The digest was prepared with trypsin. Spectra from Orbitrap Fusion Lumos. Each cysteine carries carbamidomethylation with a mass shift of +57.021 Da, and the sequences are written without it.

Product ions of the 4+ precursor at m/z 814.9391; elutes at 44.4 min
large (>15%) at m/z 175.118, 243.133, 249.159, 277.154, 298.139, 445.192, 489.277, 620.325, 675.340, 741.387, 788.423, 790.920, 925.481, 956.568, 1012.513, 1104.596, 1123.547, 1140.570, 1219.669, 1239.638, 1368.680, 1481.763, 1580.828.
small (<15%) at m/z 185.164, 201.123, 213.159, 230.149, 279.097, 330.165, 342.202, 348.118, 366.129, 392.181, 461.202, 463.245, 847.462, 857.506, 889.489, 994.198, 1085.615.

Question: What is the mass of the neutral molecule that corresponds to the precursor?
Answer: The value is 3255.727 Da, the product of (m/z − 1.00728) and 4.

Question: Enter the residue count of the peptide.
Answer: 29 residues in total.

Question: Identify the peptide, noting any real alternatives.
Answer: IYDSLEVTKKDGTLLVLEVQSHIGENTVR, 0.99

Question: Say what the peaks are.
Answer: 175.118 y1, 489.277 y4, 675.340 y6, 788.423 y7, 925.481 y8, 463.245 y8++, 1012.513 y9, 1140.570 y10, 1239.638 y11, 620.325 y11++, 1368.680 y12, 1481.763 y13, 741.387 y13++, 1580.828 y14, 790.920 y14++, 847.462 y15++, 1104.596 y20++, 994.198 y27+++, 277.154 b2, 392.181 b3, 1123.547 y10-NH3, 461.202 b4-H2O, 249.159 a2, 185.164 internal LV-CO, 201.123 internal SL, 213.159 internal LV, 230.149 internal TK, 243.133 internal LE, 279.097 internal YD, 330.165 internal SLE, 342.202 internal LEV, 348.118 internal YDS-H2O, 366.129 internal YDS, 445.192 internal DSLE

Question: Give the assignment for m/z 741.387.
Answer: m/z 741.387 is assigned as y13++, that is, the last 13 residues (LEVQSHIGENTVR), charge 2+.

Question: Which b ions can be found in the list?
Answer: b2 and b3.

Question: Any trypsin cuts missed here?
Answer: 2 missed, following K9 and K10.

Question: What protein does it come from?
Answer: ATP synthase subunit beta (atpD, A5FLS1), residues 30 to 58.